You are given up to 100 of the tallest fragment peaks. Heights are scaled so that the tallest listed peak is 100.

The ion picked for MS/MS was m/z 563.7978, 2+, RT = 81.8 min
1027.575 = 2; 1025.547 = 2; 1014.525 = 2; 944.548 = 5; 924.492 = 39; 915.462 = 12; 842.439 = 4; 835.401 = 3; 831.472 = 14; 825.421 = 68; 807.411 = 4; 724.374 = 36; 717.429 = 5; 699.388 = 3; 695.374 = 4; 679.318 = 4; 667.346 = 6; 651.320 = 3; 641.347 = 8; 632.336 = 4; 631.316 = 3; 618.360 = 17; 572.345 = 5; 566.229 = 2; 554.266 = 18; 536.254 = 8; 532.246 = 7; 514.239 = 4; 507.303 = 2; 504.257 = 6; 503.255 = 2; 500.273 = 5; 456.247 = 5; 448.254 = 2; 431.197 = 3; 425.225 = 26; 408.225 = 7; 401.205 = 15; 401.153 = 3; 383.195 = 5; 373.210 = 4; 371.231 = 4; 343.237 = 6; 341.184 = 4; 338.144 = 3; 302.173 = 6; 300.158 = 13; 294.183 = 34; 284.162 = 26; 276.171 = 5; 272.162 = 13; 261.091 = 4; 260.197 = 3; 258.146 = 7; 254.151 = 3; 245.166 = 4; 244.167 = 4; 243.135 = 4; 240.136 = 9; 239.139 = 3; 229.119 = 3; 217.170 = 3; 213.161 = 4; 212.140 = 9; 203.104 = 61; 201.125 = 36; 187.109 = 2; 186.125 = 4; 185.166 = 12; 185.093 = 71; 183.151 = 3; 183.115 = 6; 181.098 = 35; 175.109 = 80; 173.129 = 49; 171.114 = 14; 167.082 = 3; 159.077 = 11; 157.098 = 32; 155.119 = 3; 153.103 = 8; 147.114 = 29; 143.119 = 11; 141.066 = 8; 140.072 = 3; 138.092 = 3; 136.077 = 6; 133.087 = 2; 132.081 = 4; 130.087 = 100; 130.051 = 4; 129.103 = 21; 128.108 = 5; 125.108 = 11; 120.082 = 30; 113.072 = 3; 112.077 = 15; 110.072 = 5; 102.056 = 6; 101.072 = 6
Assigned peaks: 147.114: y1 +K, 294.183: y2 +F, 425.225: y3 +M, 554.266: y4 +E, 667.346: y5 +I, 724.374: y6 +G, 825.421: y7 +T, 924.492: y8 +V, 1025.547: y9 +T, 203.104: b2 +TT, 302.173: b3 +V, 129.103: y1-H2O, 130.087: y1-NH3, 276.171: y2-H2O, 536.254: y4-H2O, 807.411: y7-H2O, 185.093: b2-H2O, 284.162: b3-H2O, 175.109: a2, 141.066: internal TG-H2O, 143.119: internal GI-CO, 159.077: internal TG, 171.114: internal GI, 173.129: internal TV-CO, 183.115: internal TV-H2O, 201.125: internal TV, 240.136: internal VTG-H2O, 243.135: internal IE, 254.151: internal TGI-H2O, 258.146: internal VTG, 261.091: internal EM, 272.162: internal TGI, 300.158: internal GIE, 371.231: internal VTGI, 401.205: internal TGIE, 431.197: internal GIEM, 102.056: imm. E, 120.082: imm. F
Top candidate: TTVTGIEMFK
Probability correct: 99%
Modifications: none
Theoretical neutral mass: 1125.5740 Da
Error: +6.3 ppm
Backbone bonds with an ion: 9 of 9
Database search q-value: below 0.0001
Protein match: Elongation factor Tu (TUF1, Q5ABC3)
Precursor neutral mass: 1125.581 Da
Residues the ladder does not order: none

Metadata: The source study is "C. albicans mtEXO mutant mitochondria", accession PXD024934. The biological source of the sample is Candida albicans. Sample details: material: isolated mitochondria; extract: FASP trypsin digest. Proteolytic enzyme: trypsin. Acquisition details: instrument LTQ Orbitrap Elite, fragmentation HCD.